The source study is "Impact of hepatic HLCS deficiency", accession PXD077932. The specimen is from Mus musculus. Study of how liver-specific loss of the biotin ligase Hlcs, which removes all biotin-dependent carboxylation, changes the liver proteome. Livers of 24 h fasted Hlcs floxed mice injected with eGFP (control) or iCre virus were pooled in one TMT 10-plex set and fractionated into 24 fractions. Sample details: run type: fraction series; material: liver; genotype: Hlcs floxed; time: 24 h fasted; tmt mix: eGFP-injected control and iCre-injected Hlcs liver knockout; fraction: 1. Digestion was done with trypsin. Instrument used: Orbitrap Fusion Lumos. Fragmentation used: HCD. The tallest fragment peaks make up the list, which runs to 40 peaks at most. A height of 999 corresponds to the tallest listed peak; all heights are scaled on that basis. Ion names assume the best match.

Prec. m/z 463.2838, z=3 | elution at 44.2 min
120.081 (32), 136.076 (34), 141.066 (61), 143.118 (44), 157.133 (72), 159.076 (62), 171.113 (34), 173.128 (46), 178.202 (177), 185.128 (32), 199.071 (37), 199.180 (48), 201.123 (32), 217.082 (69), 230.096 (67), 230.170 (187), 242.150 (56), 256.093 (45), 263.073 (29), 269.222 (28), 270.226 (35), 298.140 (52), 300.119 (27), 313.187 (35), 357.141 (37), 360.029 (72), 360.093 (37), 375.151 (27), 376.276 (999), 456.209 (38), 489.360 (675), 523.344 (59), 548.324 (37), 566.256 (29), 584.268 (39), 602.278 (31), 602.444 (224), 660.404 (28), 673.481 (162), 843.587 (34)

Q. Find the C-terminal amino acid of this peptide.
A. Lysine, K.

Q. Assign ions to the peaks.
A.
141.066: b2-18
143.118: int VA-28
157.133: int IA-28
159.076: b2
171.113: int VA
173.128: int TV-28
185.128: int IA
199.071: int TD-18
201.123: int TV
217.082: int TD
230.170: whole tag
242.150: int AGI
256.093: b3-18
313.187: int AGIA
357.141: b4-18
375.151: b4
376.276: y1
456.209: b5-18
489.360: y2
584.268: b7-18
602.278: b7
602.444: y3
673.481: y4
843.587: y6

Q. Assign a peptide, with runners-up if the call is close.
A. GTDTVAGIALIK[+229.1629] - 99%

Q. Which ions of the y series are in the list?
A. y1, y2, y3, y4 and y6.

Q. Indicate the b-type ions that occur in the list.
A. b2, b4 and b7.